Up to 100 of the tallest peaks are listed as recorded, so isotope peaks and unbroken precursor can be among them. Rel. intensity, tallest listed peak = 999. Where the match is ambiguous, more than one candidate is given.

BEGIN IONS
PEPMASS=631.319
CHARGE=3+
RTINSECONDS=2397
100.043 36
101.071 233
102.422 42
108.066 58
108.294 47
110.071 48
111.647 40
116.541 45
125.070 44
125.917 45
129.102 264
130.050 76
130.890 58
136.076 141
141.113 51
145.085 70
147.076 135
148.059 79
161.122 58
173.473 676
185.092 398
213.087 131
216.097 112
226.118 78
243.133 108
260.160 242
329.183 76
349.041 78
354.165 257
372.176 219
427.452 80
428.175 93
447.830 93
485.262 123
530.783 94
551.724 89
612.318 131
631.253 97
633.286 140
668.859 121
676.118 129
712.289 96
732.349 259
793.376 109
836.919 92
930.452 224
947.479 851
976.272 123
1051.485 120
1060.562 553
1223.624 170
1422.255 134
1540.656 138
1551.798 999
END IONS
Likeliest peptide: DPQSGALYISKVQKEDN
Chance of being right: 0.99
Modified residues: none
Elemental formula: C81H130N22O30
Intensity explained: 53%
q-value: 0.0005
Taxon: Homo sapiens
Neutral mass: 1890.935 Da
Residues the ladder does not order: D1-P2, G5-A6, S10-K11, Q13-N17
Peak assignments:
y5 633.286
y6 732.349
y8 947.479
y9 1060.562
y9(2+) 530.783
y10 1223.624
y10(2+) 612.318
y11(2+) 668.859
y14 1551.798
b2 213.087
b4 428.175
y8-NH3 930.452
a2 185.092
QS internal 216.097
PQ internal 226.118
SGAL internal 329.183
immonium Q 101.071
immonium Y 136.076

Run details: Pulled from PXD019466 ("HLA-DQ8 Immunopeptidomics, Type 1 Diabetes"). Sample species: Homo sapiens. Experimental condition: material: B lymphoblastoid cells (EBV-transformed), HLA-DQ8 immunopurified peptides; extract: anti-HLA-DQ immunoaffinity, acid elution. No protease was used to prepare these peptides. Acquisition was done on Orbitrap Fusion.